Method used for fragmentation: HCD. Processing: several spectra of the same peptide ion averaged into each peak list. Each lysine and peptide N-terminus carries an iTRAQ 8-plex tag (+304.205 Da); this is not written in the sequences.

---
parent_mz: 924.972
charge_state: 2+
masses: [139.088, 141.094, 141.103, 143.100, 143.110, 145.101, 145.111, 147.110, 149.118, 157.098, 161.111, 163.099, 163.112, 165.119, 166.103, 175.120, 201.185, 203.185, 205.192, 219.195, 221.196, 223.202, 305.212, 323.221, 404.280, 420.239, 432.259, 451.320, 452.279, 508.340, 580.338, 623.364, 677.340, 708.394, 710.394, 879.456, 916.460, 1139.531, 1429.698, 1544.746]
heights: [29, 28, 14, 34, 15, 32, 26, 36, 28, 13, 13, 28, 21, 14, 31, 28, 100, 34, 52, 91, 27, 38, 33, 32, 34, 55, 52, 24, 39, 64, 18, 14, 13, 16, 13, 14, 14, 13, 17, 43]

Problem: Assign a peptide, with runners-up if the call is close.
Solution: FQQGNMESN[+0.9840]GK [0.99]

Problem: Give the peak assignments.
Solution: cleaved tag (305.212), y1 (451.320), b1 (452.279), y2 (508.340), b2 (580.338), y3 (623.364), b3 (708.394), y4 (710.394), b5 (879.456), parent-NH3 2+ (916.460), b7 (1139.531)